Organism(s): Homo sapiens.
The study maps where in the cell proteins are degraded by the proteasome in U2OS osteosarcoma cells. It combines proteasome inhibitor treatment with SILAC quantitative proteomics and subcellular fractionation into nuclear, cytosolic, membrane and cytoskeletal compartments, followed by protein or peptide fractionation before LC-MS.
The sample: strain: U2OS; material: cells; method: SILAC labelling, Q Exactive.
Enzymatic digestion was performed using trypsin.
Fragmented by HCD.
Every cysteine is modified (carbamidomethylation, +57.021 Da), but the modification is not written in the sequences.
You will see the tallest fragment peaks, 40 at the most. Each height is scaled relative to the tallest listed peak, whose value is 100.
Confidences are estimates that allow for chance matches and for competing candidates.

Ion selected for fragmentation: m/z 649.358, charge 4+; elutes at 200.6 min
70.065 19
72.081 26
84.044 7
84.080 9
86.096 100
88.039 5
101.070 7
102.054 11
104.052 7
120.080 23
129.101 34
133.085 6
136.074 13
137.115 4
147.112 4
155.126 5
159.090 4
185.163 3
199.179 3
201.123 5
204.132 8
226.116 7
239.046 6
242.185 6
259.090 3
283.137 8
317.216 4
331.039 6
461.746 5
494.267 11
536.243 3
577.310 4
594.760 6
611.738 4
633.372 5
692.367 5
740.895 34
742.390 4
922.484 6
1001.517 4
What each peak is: 86.096 -> immonium L/I, 740.895 -> y13²⁺, 129.101 -> y1-H2O, 120.080 -> immonium F, 70.065 -> immonium P, 136.074 -> immonium Y, 494.267 -> y13³⁺, 102.054 -> immonium E, 84.080 -> immonium K-NH3, 204.132 -> y2, 283.137 -> internal PGQ, 226.116 -> internal PQ, 84.044 -> immonium E-H2O, 104.052 -> immonium M, 101.070 -> immonium Q, 242.185 -> b2, 692.367 -> y12²⁺, 147.112 -> y1, 317.216 -> y3, 1001.517 -> b8, 259.090 -> internal EE
Leading candidate: LKPQYLEELPGQLKQFSMFLGK
Match confidence: fairly high
Modifications: none; Share of listed intensity explained: 75%; Backbone bonds with an ion: 7 of 21; Protein: Glutathione S-transferase Mu 3 (GSTM3, P21266); Order not fixed by the main ion series: L1-K2, P3-E8, G11-F19